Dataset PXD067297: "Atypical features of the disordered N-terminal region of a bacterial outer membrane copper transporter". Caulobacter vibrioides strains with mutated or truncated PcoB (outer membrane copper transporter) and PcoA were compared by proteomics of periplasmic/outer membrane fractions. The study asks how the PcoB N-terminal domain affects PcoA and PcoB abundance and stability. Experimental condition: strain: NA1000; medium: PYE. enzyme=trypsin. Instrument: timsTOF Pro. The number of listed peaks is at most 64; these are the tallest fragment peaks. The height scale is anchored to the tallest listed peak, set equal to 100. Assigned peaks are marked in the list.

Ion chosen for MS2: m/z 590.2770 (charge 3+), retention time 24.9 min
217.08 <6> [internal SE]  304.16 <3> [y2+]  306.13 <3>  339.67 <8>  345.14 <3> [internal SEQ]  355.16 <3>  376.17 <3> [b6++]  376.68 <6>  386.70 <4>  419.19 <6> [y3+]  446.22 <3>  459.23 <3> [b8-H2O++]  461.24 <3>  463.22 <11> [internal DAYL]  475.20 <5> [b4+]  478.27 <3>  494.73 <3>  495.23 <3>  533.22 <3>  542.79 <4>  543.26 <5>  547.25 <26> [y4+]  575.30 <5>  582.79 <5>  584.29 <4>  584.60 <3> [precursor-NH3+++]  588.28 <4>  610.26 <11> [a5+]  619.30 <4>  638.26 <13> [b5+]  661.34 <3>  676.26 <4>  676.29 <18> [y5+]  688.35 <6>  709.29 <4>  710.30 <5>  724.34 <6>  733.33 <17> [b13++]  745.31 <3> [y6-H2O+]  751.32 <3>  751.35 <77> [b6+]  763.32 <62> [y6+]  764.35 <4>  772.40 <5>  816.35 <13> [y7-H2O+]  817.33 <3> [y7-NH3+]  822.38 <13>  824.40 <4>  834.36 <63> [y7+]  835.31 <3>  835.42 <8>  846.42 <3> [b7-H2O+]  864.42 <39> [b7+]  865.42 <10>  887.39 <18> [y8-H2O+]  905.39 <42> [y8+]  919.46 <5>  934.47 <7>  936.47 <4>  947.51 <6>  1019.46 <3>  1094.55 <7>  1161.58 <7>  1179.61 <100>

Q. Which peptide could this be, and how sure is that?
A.
#1 C(cam)KDAYLLAASEQDER, probability 0.99

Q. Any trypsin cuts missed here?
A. Missed sites: 1, after K2.

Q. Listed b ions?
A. b4, b5, b6, b7 and b13.